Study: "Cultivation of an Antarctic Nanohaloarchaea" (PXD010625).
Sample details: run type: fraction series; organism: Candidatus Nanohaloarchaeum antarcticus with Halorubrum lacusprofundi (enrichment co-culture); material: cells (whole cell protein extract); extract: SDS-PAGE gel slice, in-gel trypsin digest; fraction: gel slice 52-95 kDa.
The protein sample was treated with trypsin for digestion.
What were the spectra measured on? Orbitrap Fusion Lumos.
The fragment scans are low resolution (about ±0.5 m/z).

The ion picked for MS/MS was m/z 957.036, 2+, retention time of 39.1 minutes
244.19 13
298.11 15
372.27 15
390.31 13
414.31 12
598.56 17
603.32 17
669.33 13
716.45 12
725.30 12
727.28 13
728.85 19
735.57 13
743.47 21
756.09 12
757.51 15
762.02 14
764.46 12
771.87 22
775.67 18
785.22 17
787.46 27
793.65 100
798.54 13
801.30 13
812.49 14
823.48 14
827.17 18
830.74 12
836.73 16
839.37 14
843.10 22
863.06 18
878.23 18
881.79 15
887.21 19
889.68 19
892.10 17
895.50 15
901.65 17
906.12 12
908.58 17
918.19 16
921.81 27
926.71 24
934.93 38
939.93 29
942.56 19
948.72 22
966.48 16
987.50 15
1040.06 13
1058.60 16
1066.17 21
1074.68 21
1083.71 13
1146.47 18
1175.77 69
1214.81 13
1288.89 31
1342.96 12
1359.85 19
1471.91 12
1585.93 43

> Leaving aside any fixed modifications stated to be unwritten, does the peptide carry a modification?
The answer is no.

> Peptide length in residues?
17 amino acid residues.

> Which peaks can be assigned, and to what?
244.19 = y2, 372.27 = y3, 598.56 = y5, 793.65 = y14²⁺, 812.49 = y7, 839.37 = b8, 843.10 = y15²⁺, 1074.68 = y9, 1175.77 = y10, 1288.89 = y11, 1359.85 = y12, 1585.93 = y14

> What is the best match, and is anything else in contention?
LDVPEALTFDDVLLKPK, 0.99

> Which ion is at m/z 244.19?
m/z 244.19, ion y2, the last 2 residues (PK), charge 1+.